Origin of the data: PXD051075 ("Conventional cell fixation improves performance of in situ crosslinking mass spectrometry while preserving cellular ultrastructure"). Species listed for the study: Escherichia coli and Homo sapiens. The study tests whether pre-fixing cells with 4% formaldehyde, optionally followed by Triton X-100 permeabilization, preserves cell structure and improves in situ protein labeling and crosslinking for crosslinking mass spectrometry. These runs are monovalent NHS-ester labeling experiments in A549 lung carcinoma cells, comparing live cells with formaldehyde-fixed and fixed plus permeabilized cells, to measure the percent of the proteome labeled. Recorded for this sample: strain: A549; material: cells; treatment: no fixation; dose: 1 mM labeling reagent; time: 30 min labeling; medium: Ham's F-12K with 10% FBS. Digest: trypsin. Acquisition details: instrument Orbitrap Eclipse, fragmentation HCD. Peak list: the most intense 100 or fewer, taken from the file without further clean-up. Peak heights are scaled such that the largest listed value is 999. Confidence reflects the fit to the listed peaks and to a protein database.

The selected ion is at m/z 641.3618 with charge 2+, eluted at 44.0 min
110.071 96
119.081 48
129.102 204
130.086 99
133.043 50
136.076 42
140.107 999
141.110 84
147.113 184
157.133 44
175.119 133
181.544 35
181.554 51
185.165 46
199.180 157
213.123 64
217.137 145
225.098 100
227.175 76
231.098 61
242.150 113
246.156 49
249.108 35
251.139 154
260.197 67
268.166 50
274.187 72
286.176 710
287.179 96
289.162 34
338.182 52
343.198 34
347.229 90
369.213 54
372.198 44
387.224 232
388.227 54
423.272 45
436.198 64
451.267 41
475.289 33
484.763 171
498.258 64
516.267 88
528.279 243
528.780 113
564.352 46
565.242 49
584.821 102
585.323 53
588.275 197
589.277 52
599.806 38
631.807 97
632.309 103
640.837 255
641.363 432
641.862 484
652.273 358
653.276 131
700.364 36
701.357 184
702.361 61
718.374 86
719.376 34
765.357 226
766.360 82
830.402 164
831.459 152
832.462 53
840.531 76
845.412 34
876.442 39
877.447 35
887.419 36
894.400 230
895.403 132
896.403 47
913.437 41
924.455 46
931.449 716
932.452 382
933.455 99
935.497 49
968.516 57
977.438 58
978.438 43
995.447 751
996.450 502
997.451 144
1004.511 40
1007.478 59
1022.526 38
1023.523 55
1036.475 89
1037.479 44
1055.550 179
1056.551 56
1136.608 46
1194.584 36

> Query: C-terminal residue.
Lysine [K].

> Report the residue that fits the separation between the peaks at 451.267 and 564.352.
Measured gap 113.085 versus residue mass 113.084: a match to leucine or isoleucine (L/I).

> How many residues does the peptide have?
11 residues in total.

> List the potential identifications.
ILSHLQQDSLK
Confidence: very high, 99%
Not ruled out: none in contention

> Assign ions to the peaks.
110.071 is H immonium | 129.102 is y1-H2O | 130.086 is y1-NH3 | 147.113 is y1 | 199.180 is a2 | 227.175 is b2 | 260.197 is y2 | 338.182 is int LSH | 347.229 is y3 | 423.272 is a4 | 451.267 is b4 | 484.763 is y8^2 | 528.279 is y9^2 | 528.780 is y9^2 iso1 | 564.352 is b5 | 584.821 is y10^2 | 585.323 is y10^2 iso1 | 641.363 is prec^2 | 641.862 is prec^2 iso1 | 700.364 is y6-H2O | 718.374 is y6 | 719.376 is y6 iso1 | 831.459 is y7 | 832.462 is y7 iso1 | 935.497 is b8 | 968.516 is y8 | 1004.511 is b9-H2O | 1022.526 is b9 | 1055.550 is y9 | 1056.551 is y9 iso1

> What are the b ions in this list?
b2, b4, b5, b8 and b9.